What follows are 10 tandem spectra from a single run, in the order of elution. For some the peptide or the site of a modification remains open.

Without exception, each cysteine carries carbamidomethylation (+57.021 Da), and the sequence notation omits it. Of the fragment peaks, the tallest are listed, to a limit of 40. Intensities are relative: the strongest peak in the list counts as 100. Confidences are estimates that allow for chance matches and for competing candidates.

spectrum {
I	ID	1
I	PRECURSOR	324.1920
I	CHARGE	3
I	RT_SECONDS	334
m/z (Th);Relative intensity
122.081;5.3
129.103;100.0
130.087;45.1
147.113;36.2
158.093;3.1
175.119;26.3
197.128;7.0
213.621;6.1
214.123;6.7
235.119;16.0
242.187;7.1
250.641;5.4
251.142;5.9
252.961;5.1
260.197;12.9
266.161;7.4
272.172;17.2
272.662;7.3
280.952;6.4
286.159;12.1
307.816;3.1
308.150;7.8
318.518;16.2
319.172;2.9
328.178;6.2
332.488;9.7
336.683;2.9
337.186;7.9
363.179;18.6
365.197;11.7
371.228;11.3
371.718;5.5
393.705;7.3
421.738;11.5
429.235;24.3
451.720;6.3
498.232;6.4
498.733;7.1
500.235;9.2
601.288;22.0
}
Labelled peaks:
y1: 175.119
y3: 363.179
y4: 500.235
y5: 601.288
y6 2+: 365.197
y7 2+: 421.738
b2: 242.187
y1-NH3: 158.093
prec-NH3 3+: 318.518
Candidate: KLKTHGMR, 99%
Calculated mass: 969.5542 Da | Stretches of unproven order: G6-M7

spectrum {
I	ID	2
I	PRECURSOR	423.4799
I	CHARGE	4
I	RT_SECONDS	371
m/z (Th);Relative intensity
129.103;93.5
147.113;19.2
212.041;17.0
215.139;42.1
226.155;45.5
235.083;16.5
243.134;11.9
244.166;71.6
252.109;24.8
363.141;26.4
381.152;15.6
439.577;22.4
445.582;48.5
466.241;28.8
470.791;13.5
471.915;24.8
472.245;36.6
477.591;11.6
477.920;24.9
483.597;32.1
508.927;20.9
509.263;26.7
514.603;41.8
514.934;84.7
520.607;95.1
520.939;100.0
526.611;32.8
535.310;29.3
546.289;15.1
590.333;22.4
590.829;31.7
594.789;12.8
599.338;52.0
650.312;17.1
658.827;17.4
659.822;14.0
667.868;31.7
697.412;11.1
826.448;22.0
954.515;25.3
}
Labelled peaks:
y1: 147.113
y2: 244.166
y8 2+: 470.791
y9 2+: 535.310
y10 2+: 599.338
y11 2+: 667.868
y11 3+: 445.582
y12 3+: 483.597
y13 3+: 526.611
b2: 243.134
y1-H2O: 129.103
y2-H2O: 226.155
y10-H2O 2+: 590.333
y10-NH3 2+: 590.829
a2: 215.139
int. ENH-H2O: 363.141
int. ENH: 381.152
Candidate: LENHQENLRGQKPK, 99%
Calculated mass: 1689.8911 Da | Stretches of unproven order: N7-K12

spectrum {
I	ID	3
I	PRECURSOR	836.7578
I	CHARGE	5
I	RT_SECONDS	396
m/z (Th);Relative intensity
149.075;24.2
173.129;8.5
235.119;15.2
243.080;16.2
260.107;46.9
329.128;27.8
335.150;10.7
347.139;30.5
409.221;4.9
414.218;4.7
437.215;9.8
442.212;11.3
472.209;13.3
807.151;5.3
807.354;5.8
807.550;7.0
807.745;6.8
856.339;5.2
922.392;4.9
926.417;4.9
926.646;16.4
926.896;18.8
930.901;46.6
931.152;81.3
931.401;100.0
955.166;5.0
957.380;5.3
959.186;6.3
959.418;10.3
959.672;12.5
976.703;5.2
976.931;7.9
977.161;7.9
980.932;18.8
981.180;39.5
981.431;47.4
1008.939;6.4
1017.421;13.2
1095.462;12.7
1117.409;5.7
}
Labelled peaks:
y2: 335.150
y3: 472.209
y6: 856.339
y7: 957.380
y8: 1117.409
y25 3+: 1017.421
y27 3+: 1095.462
b2: 260.107
b3: 347.139
b2-NH3: 243.080
b3-H2O: 329.128
b4-H2O: 442.212
int. PTTH: 437.215
Candidate: MQSLPTTHPHPHSSSRPQSHTSNQCNQCTCSHHCR, 90%
Calculated mass: 4178.7595 Da | Stretches of unproven order: M1-Q2, L4-H8, P9-H10, P11-Q27, C30-H32, C34-R35

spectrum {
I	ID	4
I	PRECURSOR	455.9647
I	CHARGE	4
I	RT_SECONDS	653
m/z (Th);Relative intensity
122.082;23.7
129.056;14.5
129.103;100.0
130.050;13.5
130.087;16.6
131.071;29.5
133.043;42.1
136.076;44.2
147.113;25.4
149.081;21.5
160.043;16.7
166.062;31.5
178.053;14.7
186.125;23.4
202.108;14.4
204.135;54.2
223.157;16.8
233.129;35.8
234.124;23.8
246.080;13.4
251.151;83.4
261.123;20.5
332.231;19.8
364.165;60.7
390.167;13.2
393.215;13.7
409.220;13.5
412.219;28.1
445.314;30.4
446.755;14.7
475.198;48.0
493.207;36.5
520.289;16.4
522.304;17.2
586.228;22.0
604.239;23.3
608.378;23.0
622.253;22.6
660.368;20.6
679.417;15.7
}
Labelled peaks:
y1: 147.113
y2: 204.135
y3: 364.165
y4: 493.207
y5: 622.253
y9 2+: 586.228
b2: 251.151
b4: 409.220
b5: 522.304
b9 2+: 520.289
y1-H2O: 129.103
y1-NH3: 130.087
y2-H2O: 186.125
y4-H2O: 475.198
y5-H2O: 604.239
b8-H2O 2+: 446.755
a2: 223.157
int. PY-CO: 233.129
int. PY: 261.123
int. PYE: 390.167
Imm-C(cam): 133.043
Imm-Y: 136.076
Candidate: IHTGLKPYECEECGK, 99%
Calculated mass: 1819.8233 Da | Stretches of unproven order: I1-H2, T3-G4, P7-E9

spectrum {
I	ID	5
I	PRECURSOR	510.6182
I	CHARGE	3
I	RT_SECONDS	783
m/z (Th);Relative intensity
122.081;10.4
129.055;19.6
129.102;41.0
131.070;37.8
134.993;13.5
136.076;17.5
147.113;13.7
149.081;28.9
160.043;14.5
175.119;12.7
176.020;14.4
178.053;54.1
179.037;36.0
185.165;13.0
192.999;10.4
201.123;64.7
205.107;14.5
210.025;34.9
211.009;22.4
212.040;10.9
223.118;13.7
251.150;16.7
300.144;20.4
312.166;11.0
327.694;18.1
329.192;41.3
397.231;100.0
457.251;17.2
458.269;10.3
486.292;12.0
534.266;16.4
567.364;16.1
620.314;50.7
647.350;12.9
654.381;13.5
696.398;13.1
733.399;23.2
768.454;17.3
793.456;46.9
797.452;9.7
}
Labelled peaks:
y1: 175.119
y3: 329.192
y4: 457.251
y5: 620.314
y6: 733.399
b7: 797.452
y3-NH3: 312.166
Imm-Y: 136.076
Candidate: SKKPDLQIYQPGR, 90%
Calculated mass: 1528.8362 Da | Stretches of unproven order: S1-Q7, P11-G12

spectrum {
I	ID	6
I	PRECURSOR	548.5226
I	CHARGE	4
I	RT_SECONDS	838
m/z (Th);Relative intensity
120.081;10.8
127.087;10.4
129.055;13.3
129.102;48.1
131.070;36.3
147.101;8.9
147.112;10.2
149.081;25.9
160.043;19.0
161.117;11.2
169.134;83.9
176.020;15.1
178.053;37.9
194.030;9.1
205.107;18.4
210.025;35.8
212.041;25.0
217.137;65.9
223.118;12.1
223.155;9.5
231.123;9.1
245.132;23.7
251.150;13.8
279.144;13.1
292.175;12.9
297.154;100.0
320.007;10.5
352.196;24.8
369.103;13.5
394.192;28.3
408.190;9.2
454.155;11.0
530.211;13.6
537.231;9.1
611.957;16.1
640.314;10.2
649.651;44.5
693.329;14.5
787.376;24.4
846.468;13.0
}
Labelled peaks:
y1: 147.112
y3: 408.190
y4: 537.231
y6: 787.376
y6 2+: 394.192
y15 3+: 611.957
y16 3+: 649.651
y17 3+: 693.329
b2: 245.132
y1-H2O: 129.102
a2: 217.137
Candidate: LMLMSRNEEATKHLECTK, 90%
Calculated mass: 2190.0595 Da | Stretches of unproven order: M4-K12, H13-L14, C16-T17

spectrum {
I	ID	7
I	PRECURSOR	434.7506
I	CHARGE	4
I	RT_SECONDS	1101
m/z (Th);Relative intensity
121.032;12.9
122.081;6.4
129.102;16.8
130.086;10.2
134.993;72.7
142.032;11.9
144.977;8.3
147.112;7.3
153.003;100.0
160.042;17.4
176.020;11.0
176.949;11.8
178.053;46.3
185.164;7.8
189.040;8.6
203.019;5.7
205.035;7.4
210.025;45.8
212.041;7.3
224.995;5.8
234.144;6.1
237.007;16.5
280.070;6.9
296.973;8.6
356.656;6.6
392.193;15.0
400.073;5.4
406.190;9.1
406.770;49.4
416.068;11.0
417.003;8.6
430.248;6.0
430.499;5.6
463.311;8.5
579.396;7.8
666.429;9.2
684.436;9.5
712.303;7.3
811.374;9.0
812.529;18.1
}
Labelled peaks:
y1: 147.112
y2: 234.144
y7: 812.529
y7 2+: 406.770
y8 2+: 463.311
b6: 712.303
b6 2+: 356.656
b7: 811.374
b7 2+: 406.190
y1-H2O: 129.102
y1-NH3: 130.086
prec-H2O 4+: 430.248
prec-NH3 4+: 430.499
int. PLRVL: 579.396
int. PLRVLS: 666.429
Candidate: HKMGEEVIPLRVLSK, 90%
Calculated mass: 1734.9815 Da | Stretches of unproven order: H1-E6, P9-L13

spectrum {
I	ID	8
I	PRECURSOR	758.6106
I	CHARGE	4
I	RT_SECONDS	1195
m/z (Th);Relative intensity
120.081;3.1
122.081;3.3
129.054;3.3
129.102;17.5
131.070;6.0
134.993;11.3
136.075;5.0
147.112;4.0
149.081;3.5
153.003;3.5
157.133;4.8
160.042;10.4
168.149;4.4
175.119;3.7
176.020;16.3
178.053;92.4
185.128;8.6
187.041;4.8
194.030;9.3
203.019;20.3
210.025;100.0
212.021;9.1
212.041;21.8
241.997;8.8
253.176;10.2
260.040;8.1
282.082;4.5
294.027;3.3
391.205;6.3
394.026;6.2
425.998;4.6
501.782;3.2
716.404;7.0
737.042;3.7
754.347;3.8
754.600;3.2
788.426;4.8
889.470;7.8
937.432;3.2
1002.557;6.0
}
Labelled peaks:
y1: 147.112
y1-H2O: 129.102
prec-NH3 4+: 754.347
Imm-F: 120.081
prec-NH3 4+ M+1: 754.600
Candidate: KAEESNSAQTLSHDGGFFNRLEDDVHK, 60%; or something else, 40%

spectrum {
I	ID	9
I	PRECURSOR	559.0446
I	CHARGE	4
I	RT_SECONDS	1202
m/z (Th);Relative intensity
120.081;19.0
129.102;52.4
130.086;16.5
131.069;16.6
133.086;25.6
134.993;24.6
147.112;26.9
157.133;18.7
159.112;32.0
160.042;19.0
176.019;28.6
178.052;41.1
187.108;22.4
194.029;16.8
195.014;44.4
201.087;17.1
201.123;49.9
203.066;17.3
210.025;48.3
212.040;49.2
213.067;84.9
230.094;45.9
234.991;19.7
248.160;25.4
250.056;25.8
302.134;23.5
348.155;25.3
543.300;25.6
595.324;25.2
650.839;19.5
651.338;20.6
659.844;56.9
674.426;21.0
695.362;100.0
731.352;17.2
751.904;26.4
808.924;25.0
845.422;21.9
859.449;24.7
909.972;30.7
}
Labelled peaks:
y1: 147.112
y2: 248.160
y10 2+: 595.324
y11 2+: 659.844
y12 2+: 695.362
y13 2+: 751.904
y14 2+: 808.924
y15 2+: 859.449
y16 2+: 909.972
b2: 187.108
b3: 302.134
b7: 731.352
y1-H2O: 129.102
y1-NH3: 130.086
y11-H2O 2+: 650.839
a2: 159.112
int. AE: 201.087
int. SD: 203.066
y11-H2O 2+ M+1: 651.338
Candidate: VSDLTTNLAEEEEKAKNLTK, 99%
Calculated mass: 2232.1485 Da | Stretches of unproven order: V1-S2, E11-L18

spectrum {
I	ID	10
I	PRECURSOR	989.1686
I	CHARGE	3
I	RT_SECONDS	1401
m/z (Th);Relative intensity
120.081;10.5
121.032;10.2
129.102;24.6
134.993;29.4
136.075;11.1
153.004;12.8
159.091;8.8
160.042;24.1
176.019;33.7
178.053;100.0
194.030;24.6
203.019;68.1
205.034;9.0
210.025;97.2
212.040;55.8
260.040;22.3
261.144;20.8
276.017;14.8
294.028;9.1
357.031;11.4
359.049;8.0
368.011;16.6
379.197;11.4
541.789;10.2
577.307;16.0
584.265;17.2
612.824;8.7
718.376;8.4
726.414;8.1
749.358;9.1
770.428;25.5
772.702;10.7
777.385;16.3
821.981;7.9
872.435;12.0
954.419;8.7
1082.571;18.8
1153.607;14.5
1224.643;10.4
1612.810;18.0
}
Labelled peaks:
y2: 261.144
y7: 770.428
b8: 872.435
b10: 1082.571
b10 2+: 541.789
b11: 1153.607
b11 2+: 577.307
b12: 1224.643
b12 2+: 612.824
b16: 1612.810
Candidate: [Gln->pyro-Glu]-QQPPGPRQPIAAETSAPINSGDPPTTILE, 90%
Calculated mass: 2964.4829 Da | Stretches of unproven order: Q1-Q8, P9-I10, E13-A16, P17-D22, P23-I27, L28-E29

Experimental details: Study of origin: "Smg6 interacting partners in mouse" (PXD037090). The sample analysed here came from Mus musculus. The study asks how the NMD endonuclease SMG6 acts in male germ cells and whether it links to the chromatoid body and the piRNA pathway. Testis lysates from adult mice were immunoprecipitated with anti-SMG6, anti-SMG7 or rabbit IgG control, and the bound proteins were identified by mass spectrometry. Peptides were generated by digestion with trypsin. The fragmentation method was HCD, and the measurements were made on LTQ Orbitrap Elite.